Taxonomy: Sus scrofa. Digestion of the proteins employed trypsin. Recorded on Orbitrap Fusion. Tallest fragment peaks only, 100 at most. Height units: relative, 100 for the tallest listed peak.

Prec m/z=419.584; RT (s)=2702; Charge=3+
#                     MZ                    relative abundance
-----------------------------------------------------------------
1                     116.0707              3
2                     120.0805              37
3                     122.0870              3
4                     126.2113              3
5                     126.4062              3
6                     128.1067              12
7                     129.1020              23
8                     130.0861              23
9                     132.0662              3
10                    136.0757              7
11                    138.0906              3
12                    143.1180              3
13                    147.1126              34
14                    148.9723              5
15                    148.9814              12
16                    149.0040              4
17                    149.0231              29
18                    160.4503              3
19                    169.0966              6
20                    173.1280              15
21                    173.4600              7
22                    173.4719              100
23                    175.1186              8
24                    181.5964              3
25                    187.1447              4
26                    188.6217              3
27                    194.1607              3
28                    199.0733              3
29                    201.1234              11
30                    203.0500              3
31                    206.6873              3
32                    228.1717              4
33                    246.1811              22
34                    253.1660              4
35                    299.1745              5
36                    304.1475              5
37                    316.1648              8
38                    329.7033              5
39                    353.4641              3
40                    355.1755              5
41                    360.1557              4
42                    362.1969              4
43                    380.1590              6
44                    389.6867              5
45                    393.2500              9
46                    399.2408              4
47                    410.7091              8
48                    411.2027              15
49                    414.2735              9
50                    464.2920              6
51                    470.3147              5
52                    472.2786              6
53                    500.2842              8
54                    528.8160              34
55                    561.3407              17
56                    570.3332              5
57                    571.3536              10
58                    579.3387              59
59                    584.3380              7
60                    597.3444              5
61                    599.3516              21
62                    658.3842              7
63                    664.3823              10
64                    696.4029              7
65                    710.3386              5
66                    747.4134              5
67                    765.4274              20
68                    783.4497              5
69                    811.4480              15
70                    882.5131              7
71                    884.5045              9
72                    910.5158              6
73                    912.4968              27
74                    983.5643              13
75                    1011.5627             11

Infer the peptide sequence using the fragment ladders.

A neutral mass of 1255.730 Da follows from the precursor at m/z 419.584 with charge 3+.

y-ion series, C-terminus onward, starting at 19.018 (water plus a proton):
y1 147.1126: +128.0948 = K
y2 246.1811: +99.0685 = V
y3 393.2500: +147.0689 = F
y4 464.2920: +71.0420 = A
y5 561.3407: +97.0487 = P
y6 658.3842: +97.0435 = P
From the final y ion to the whole peptide (MH+): 598.35 = a gap (residues unknown)

Start at 1.007 (a proton) and follow the b series from the N-terminus:
b2 201.1234: +200.1161 = a gap that may be L/I + S, or T + V (this step gives no order)
b4 470.3147: +269.1913 = a gap that may be L/I + R (this step gives no order)
b5 599.3516: +129.0369 = E
b6 696.4029: +97.0513 = P
b? 1011.5627: +315.1598 = a gap (residues unknown)
MH+ - H2O - last b ion: 227.16 = a gap that may be K + V (this step gives no order)

What the steps support is <gap 200.1161><gap 269.1913>EPPAFVK; they leave the rest open.

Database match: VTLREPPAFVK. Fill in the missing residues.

200.1161 = VT (calculated 200.116)
269.1913 = LR (calculated 269.185)
The peptide's calculated mass is 1255.729 Da.

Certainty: 99%
Fragment ions:
120.0805  F immonium
129.1020  y1-H2O
130.0861  y1-NH3
147.1126  y1
173.1280  a2
201.1234  b2
228.1717  y2-H2O
246.1811  y2
316.1648  internal PAF
329.7033  y6++
393.2500  y3
464.2920  y4
470.3147  b4
472.2786  y8++
500.2842  internal TLRE
528.8160  y9++
561.3407  y5
570.3332  y10-H2O++
571.3536  a5
579.3387  y10++
599.3516  b5
658.3842  y6
696.4029  b6
983.5643  a9
1011.5627  b9